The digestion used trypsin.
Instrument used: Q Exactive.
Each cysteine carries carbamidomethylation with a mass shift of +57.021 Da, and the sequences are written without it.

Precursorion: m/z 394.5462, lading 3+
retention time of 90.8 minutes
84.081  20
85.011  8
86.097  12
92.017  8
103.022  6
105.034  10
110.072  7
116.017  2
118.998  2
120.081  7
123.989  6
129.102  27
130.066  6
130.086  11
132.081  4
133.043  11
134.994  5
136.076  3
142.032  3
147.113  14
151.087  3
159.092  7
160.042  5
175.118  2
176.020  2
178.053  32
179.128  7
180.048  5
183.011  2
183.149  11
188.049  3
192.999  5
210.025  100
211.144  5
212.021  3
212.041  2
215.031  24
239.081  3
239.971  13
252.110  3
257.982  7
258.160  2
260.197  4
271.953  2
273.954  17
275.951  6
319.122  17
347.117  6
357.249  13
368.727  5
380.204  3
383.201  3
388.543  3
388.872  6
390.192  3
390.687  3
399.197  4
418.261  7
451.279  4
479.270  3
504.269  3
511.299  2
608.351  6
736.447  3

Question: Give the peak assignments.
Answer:
mz,ion
147.113,y1
260.197,y2
357.249,y3
179.128,y3++
608.351,y5
736.447,y6
368.727,y6++
418.261,y7++
511.299,y8++
347.117,b2
129.102,y1-H2O
130.086,y1-NH3
133.043,a1
319.122,a2
388.543,prec-H2O+++
388.872,prec-NH3+++
380.204,KNH internal
479.270,VKNH internal
84.081,immonium K-NH3
86.097,immonium L/I
110.072,immonium H
159.092,immonium W

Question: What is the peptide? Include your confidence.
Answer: CWVKNHPIK
How sure: confident

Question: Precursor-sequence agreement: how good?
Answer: Taking 394.5465 as the calculated m/z, the error equals -0.6 ppm.